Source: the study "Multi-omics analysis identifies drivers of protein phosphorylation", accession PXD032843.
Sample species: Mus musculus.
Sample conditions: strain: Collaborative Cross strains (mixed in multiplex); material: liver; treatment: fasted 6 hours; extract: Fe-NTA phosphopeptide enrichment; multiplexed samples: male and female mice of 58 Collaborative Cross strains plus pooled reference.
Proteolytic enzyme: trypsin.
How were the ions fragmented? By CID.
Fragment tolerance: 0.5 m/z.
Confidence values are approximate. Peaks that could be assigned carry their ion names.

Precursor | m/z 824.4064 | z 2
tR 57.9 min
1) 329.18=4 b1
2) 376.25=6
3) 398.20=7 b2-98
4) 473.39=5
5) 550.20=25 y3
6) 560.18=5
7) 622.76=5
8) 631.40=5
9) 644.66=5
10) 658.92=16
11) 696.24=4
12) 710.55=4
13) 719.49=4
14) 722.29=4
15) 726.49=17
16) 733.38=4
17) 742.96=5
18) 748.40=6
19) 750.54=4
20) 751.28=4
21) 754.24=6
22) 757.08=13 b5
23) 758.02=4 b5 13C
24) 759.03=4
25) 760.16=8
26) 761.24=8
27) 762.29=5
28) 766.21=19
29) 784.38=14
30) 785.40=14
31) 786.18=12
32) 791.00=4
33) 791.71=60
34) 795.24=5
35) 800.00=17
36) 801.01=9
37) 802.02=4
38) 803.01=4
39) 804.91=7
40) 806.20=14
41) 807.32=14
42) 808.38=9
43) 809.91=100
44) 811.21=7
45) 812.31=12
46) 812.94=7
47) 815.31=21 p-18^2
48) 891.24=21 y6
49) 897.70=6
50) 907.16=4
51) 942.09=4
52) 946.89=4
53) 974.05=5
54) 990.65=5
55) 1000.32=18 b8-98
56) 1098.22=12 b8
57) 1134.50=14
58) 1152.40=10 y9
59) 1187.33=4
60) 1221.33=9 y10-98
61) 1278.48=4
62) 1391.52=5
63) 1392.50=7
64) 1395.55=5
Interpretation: [+229.1629]-VS[+79.9663]GGFPEDSSK[+229.1629]
ID confidence: 99%
Runners-up: -
Modified residues: a TMT 6/10/11-plex tag on the N-terminus, phosphorylation on S2 and a TMT 6/10/11-plex tag on K11
Elemental formula: C63[13C]8H113N14[15N]2O26P
Theoretical neutral mass: 1646.7959 Da
Bond coverage: 4 of 10
Source protein: Syntaxin-7 (Stx7, O70439)
Observed mass: 1646.798 Da
Order not shown by the fragments: G3-F5, P6-D8, S9-K11